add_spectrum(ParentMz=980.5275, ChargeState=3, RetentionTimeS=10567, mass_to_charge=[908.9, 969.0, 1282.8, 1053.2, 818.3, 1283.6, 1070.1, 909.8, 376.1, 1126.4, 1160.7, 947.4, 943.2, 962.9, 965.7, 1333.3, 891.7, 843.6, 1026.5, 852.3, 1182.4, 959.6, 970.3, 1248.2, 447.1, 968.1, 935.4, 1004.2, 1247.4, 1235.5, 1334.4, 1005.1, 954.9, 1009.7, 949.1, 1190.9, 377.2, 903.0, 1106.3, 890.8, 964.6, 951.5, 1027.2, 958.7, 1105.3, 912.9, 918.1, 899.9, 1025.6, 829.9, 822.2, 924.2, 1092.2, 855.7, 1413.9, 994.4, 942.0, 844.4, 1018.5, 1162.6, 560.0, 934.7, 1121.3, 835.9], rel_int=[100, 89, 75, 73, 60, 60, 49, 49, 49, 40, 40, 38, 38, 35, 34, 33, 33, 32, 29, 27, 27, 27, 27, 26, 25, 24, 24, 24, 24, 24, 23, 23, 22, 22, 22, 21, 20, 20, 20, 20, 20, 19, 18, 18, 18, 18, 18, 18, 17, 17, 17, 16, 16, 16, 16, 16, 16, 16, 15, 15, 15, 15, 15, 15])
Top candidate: [TMT6plex]-TTEGITSDSLVAETSITSVEELAK[TMT6plex]
Confidence in the match: 0.90
Modified residues: a TMT 6/10/11-plex tag on the N-terminus and a TMT 6/10/11-plex tag on K24
Calculated monoisotopic mass: 2938.5640 Da
Share of listed intensity explained: 36%
Backbone bonds with an ion: 9 of 23
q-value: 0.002
Protein: Cytoskeleton-associated protein 2-like (CKAP2L, Q8IYA6)
Protein positions: 605-628
Species: Homo sapiens
Stretches of unproven order: T1-S9, L10-V11, A12-I16, S18-V19
Peak assignments:
- b16-H2O²⁺, 908.9
- b17²⁺, 969.0
- b23²⁺, 1282.8
- y5, 818.3
- y1, 376.1
- b20²⁺, 1126.4
- b11, 1333.3
- b15-H2O²⁺, 852.3
- b17-H2O²⁺, 959.6
- y2, 447.1
- y7, 1004.2
- b22²⁺, 1247.4
- b11 isotope, 1334.4
- b21²⁺, 1190.9
- y19²⁺ or y8, 1105.3
- b16²⁺, 918.1
- b9, 1121.3

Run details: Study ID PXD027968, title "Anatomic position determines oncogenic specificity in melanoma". The biological source of the sample is Homo sapiens. Conditions of this sample: strain: WM3918; material: melanoma cells; genotype: CRKL overexpression; extract: anti-V5 immunoprecipitation; multiplexed groups: V5-tagged CRKL bait (6 replicates) and untagged CRKL control (5 replicates). Protease: trypsin. Instrument: Orbitrap Fusion Lumos, CID. Low-resolution MS/MS; allow 0.5 m/z on fragment masses.